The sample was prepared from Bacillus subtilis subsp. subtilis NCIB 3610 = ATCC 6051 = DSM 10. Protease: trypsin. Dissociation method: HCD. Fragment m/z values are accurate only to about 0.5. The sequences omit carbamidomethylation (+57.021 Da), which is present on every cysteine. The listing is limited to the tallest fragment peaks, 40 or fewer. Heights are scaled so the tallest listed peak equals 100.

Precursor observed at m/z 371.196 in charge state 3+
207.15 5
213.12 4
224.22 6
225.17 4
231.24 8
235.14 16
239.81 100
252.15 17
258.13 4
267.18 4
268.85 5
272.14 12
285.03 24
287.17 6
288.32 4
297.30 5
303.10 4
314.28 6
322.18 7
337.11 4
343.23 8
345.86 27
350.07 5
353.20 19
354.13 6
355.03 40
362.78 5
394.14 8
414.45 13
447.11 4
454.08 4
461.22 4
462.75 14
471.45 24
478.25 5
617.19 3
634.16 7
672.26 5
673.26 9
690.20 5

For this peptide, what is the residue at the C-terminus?
R, that is, arginine.

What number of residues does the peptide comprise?
Length: 9 residues.

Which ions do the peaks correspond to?
478.25: y3 | 239.81: y3++ | 297.30: y4++ | 690.20: y5 | 345.86: y5++ | 414.45: y6++ | 471.45: y7++ | 285.03: b3 | 634.16: b6 | 673.26: y5-NH3

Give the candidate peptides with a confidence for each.
* GLNHPDFRR: 99%

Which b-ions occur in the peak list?
b3 and b6.

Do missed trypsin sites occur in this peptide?
Count: 1. Location: after R8.

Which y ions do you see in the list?
y3, y4, y5, y6 and y7.